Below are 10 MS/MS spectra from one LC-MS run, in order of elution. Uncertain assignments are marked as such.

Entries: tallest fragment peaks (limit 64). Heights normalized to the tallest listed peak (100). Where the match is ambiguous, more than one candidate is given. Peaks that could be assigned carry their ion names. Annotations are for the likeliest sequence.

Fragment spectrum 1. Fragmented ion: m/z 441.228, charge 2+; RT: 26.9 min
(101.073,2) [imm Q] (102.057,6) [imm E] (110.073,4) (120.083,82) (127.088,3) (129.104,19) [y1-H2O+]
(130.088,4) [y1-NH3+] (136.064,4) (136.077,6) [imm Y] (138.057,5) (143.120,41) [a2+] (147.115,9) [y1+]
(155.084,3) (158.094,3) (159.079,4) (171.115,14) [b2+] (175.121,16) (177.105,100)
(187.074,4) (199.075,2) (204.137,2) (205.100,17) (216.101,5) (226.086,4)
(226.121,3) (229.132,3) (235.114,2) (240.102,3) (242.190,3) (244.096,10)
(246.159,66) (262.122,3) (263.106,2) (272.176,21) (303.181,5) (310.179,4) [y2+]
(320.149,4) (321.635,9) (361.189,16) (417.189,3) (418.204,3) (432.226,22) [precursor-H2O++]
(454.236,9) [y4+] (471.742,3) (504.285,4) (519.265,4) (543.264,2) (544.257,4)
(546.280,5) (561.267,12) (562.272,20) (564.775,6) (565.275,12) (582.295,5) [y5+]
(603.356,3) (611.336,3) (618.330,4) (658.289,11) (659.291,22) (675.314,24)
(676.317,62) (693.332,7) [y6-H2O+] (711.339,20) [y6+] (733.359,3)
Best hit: GLEQGSYK, probability 0.99

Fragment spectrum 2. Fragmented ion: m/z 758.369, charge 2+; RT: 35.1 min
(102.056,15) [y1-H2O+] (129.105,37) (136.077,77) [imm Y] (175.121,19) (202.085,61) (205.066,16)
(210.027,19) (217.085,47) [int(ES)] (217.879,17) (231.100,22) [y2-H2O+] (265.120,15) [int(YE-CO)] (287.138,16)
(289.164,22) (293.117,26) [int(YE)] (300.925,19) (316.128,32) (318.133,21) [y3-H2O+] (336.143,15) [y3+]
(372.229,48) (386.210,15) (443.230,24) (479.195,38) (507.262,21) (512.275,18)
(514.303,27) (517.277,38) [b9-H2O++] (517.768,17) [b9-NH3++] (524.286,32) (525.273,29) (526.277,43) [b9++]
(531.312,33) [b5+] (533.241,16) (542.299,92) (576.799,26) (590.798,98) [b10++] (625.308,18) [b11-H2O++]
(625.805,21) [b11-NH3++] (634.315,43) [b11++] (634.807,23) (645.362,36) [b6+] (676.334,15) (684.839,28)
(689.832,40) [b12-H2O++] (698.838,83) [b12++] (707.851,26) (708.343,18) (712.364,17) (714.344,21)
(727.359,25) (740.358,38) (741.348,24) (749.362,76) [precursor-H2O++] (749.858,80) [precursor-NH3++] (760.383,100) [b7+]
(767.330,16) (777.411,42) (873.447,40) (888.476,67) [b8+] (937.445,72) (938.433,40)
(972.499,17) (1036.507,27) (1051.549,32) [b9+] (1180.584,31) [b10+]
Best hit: RFGGLNDKYESET, probability 0.99
Probable second peptide in the scan: NSNYVGIEQDTM[+15.9949]K/2 at m/z 757.85, with 202.09 = b2+, 316.13 = b3+, 479.20 = b4+, 767.33 = y6+, 937.45 = y8+, 1036.51 = y9+

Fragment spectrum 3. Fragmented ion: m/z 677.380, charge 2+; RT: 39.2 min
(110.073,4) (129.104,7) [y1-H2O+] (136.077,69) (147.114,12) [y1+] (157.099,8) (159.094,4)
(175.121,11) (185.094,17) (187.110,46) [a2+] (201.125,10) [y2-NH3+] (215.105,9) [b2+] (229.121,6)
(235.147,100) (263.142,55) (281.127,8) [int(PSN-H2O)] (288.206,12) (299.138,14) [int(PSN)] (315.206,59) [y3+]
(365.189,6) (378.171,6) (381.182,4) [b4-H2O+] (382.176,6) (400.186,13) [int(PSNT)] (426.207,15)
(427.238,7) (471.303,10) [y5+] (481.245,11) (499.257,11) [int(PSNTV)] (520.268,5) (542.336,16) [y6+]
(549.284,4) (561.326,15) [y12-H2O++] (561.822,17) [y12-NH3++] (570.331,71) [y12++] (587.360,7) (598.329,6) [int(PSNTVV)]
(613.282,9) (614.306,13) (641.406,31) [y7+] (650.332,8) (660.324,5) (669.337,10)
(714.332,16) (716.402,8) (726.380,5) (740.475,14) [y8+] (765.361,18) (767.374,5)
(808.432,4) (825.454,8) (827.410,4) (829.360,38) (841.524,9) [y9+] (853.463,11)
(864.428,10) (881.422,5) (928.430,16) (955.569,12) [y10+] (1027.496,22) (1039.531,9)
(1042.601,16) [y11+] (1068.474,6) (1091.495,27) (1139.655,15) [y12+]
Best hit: DVPSNTVVAGVPAK, probability 0.99

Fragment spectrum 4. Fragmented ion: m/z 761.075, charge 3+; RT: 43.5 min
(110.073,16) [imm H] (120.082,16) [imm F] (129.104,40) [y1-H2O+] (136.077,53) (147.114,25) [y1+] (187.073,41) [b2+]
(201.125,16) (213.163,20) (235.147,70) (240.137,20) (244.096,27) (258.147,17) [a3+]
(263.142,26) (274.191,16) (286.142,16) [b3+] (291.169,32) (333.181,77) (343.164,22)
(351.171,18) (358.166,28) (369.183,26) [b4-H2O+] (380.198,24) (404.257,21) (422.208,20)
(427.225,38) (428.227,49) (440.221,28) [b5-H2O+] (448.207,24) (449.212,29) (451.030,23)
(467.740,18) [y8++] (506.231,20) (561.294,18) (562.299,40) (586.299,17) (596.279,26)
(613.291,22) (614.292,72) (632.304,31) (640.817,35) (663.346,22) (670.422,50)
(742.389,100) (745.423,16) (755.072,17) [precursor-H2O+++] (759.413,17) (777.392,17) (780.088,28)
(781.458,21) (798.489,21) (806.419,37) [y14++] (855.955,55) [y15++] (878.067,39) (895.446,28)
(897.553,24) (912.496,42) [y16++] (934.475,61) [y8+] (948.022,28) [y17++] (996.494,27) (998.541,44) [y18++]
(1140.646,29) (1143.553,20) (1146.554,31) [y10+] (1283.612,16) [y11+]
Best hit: EGVTAIVSIKHPDPQFEGQTK, probability 0.99

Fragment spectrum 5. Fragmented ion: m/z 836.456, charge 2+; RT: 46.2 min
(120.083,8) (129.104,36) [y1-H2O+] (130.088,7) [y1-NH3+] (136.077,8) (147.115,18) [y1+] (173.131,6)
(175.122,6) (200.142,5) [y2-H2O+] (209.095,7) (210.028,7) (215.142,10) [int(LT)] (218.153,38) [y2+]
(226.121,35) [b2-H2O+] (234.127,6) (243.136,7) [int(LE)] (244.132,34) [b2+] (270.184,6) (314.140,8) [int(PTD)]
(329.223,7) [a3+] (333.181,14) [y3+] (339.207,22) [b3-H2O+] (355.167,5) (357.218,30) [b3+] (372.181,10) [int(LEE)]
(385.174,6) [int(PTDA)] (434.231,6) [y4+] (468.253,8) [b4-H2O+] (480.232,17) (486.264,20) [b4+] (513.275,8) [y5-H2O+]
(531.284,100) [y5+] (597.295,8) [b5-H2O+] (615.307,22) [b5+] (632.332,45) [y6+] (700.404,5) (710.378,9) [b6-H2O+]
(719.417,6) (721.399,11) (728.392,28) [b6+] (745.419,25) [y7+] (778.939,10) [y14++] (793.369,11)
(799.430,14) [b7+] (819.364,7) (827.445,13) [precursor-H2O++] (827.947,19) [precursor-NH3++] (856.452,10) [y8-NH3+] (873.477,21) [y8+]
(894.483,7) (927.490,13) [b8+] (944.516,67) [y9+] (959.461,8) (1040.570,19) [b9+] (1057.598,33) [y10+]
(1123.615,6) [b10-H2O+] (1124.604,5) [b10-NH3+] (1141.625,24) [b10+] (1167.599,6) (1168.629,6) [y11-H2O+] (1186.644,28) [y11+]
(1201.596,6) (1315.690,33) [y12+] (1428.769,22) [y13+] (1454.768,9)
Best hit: DKLEEIAQLTPTDAK, probability 0.99

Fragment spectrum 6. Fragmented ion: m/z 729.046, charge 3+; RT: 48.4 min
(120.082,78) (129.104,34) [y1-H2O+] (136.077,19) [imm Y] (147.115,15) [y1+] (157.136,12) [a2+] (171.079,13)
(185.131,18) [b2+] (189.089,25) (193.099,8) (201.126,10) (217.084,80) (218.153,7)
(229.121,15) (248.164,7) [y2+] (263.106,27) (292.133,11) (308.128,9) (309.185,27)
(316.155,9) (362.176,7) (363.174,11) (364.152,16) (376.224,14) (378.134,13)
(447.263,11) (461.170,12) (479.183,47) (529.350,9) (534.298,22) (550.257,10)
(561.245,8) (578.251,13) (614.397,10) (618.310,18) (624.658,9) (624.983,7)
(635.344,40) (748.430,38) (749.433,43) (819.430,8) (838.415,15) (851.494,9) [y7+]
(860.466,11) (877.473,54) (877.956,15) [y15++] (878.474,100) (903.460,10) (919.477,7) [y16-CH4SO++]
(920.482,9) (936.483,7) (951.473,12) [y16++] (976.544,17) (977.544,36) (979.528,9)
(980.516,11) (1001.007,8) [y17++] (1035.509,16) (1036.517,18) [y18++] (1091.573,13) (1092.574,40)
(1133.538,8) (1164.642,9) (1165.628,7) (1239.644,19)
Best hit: LAVM[+15.9949]SQSEKDTQYLLDVTK, probability 0.90
Probable second peptide in the scan: TDFDVELTSAGTAK/2 at m/z 727.86, with 217.08 = b2+, 218.15 = y2+, 364.15 = b3+, 376.22 = y4+, 447.26 = y5+, 479.18 = b4+, 534.30 = y6+, 578.25 = b5+, 635.34 = y7+, 748.43 = y8+, 877.47 = y9+, 976.54 = y10+, 1091.57 = y11+

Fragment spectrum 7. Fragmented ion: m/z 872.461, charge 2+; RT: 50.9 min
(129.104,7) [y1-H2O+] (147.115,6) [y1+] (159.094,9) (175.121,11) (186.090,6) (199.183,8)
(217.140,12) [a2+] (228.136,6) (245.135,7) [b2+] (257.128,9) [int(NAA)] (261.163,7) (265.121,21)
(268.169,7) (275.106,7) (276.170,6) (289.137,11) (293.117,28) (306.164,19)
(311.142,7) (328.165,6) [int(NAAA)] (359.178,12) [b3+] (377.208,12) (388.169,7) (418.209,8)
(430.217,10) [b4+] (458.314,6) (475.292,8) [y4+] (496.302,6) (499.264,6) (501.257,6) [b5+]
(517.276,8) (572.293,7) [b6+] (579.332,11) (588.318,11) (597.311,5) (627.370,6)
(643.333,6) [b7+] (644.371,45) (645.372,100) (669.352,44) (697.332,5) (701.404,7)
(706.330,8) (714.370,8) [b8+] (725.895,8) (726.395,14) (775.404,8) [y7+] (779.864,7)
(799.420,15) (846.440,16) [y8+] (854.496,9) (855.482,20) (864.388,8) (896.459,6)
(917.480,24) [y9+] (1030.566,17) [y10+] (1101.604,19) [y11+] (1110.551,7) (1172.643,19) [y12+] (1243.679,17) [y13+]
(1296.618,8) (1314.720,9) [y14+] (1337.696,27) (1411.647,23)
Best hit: MINAAAAALAANADTINK, probability 0.90

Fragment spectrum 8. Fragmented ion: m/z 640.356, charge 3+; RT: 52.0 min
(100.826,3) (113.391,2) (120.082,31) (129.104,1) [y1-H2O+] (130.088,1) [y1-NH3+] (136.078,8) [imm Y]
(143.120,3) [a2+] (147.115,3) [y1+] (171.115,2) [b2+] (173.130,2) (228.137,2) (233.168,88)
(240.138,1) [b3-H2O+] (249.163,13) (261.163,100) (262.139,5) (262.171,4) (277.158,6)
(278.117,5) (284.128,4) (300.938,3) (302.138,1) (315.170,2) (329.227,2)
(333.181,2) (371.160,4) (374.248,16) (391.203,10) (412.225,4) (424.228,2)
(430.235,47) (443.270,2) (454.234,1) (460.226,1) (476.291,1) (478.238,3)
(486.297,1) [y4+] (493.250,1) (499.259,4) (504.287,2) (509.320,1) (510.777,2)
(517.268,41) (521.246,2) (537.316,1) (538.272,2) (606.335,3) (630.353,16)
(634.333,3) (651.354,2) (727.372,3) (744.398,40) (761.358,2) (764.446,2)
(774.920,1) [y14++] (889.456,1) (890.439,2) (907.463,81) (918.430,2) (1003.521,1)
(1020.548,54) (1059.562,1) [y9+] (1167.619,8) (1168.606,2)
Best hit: VASLGGYVIATTHYPELK, probability 0.90
Probable second peptide in the scan: LFIYNISPADK/2 at m/z 640.86, with 261.16 = b2+, 333.18 = y3+, 374.25 = b3+, 430.24 = y4+, 517.27 = y5+, 537.32 = b4+, 630.35 = y6+, 651.35 = b5+, 744.40 = y7+, 764.45 = b6+, 907.46 = y8+, 1020.55 = y9+, 1167.62 = y10+

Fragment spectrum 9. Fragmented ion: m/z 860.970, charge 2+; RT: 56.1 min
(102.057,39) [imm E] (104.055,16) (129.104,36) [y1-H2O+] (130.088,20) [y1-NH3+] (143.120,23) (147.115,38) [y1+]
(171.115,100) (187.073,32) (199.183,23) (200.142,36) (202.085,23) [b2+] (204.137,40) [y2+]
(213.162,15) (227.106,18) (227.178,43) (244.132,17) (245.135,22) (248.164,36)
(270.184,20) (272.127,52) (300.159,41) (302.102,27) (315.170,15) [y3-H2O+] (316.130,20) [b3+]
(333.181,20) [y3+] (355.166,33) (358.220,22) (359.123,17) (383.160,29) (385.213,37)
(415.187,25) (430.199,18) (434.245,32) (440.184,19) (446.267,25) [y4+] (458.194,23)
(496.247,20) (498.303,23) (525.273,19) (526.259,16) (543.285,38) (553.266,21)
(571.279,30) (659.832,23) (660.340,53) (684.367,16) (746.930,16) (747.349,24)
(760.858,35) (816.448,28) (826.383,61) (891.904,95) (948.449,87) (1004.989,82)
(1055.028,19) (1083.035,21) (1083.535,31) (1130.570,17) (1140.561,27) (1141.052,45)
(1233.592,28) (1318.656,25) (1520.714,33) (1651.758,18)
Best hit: SNNIDKLYDIVLEGK, probability 0.90

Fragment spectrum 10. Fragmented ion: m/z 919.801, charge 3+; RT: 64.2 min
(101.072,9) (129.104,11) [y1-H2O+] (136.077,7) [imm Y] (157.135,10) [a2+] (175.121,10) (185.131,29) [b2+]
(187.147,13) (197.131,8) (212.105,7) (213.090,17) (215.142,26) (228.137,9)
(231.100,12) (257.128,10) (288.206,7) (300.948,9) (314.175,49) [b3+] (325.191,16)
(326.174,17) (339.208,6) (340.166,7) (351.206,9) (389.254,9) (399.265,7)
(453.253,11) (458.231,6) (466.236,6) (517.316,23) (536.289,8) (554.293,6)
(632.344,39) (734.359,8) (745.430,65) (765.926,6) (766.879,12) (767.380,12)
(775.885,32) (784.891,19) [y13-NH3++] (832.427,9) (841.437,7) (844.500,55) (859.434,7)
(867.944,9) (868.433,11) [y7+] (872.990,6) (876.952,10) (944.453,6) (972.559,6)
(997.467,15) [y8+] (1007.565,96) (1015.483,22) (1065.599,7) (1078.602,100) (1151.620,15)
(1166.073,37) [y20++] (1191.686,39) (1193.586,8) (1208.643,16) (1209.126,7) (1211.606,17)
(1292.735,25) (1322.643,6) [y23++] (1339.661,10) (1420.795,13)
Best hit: IAEIPTAEFAEIKAEFEDTVENYK, probability 0.60
Probable second peptide in the scan: ETLNGDADKAPVQQTLAYVLDQTLR/3 at m/z 920.49, with 175.12 = y1+, 231.10 = b2+, 288.21 = y2+, 389.25 = y3+, 458.23 = b4+, 517.32 = y4+, 632.34 = y5+, 745.43 = y6+, 844.50 = y7+, 1007.57 = y8+, 1015.48 = b10+, 1078.60 = y9+, 1191.69 = y10+, 1211.61 = b12+, 1292.74 = y11+, 1339.66 = b13+, 1420.80 = y12+

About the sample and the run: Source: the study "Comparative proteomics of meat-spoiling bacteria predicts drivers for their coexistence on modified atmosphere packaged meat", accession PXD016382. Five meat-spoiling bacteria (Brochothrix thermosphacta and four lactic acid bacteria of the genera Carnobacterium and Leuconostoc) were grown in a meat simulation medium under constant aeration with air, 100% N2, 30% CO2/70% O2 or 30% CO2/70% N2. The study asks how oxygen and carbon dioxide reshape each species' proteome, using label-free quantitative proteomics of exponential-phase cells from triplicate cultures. The digestion used trypsin. Spectra were recorded on Q Exactive HF-X using HCD fragmentation.